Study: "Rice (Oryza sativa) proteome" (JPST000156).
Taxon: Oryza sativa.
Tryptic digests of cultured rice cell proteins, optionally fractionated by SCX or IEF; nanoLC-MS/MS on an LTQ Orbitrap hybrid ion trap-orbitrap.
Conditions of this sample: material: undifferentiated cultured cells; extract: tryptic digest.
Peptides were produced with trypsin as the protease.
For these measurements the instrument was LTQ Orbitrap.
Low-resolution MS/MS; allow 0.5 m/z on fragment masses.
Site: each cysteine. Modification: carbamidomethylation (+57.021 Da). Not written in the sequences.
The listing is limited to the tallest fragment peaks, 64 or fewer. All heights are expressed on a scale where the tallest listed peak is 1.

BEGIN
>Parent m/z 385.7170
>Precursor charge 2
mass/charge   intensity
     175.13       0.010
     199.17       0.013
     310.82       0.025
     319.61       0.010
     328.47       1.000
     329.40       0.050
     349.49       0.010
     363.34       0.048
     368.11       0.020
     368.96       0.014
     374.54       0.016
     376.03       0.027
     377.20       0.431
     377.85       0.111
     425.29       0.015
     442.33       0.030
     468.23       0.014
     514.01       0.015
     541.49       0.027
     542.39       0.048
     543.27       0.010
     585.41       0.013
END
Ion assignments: 442.33: b4, 377.20: parent-H2O 2+
Sequence: QQKGPGR - 45% or KGAAGGGPR - 15% or something else - 40%
Measured neutral mass: 769.419 Da